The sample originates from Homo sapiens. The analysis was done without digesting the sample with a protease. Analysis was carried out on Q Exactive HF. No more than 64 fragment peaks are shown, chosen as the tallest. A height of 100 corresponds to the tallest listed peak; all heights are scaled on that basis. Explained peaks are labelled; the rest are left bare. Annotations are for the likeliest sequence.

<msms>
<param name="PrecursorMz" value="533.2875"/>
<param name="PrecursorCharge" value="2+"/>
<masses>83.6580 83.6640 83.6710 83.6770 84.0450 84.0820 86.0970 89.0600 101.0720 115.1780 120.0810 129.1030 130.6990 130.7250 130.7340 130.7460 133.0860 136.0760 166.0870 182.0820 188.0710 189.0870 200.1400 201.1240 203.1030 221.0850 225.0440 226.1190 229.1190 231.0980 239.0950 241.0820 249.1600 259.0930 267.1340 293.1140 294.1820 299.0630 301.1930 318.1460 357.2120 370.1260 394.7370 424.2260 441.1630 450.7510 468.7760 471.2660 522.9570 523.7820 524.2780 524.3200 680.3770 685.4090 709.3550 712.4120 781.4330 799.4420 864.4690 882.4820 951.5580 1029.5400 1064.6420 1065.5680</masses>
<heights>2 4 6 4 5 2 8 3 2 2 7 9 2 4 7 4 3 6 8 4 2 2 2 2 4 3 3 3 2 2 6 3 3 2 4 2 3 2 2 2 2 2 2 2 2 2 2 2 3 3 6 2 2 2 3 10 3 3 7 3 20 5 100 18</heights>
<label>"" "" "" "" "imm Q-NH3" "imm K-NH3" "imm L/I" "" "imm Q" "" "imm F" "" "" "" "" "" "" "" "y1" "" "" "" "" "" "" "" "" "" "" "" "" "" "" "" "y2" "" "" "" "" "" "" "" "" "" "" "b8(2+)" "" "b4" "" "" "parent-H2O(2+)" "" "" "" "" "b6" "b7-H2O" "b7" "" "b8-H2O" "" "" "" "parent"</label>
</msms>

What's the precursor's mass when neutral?
The m/z less the proton mass (1.00728), all multiplied by 2, is 1064.560 Da.

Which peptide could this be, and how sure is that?
KRADLQSTF, near certain

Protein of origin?
Protein MCM10 homolog (MCM10, Q7L590), residues 426 to 434.

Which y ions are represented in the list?
y1 and y2.